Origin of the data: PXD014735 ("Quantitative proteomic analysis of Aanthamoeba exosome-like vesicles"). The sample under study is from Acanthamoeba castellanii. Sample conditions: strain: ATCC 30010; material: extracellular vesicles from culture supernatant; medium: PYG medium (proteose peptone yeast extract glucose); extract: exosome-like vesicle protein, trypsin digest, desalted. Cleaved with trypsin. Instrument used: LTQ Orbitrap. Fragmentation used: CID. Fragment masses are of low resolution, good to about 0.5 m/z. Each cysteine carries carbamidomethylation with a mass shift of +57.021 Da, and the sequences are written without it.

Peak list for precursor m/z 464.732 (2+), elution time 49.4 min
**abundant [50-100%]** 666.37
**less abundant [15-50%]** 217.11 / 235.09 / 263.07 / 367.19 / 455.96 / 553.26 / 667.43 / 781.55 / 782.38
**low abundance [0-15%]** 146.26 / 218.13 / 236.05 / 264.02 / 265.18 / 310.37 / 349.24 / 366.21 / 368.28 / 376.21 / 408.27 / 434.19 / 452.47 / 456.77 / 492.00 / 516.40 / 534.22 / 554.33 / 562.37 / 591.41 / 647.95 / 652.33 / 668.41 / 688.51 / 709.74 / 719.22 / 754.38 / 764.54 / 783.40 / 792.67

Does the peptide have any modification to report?
Negative.

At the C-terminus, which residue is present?
Lysine (K).

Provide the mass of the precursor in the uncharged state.
Multiplying (m/z − 1.00728) by 2 gives a neutral mass of 927.449 Da.

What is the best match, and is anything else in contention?
  FDLWGYK, 99%

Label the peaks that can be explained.
a2 235.09, b2 263.07, y3-H2O 349.24, y3 367.19, y3 isotope 368.28, b3 376.21, precursor-H2O++ 455.96, y4 553.26, y4 isotope 554.33, b4 562.37, y5 666.37, y5 isotope 667.43, a6 754.38, y6 781.55, b6 782.38, b6 isotope 783.40

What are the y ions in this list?
y3, y4, y5 and y6.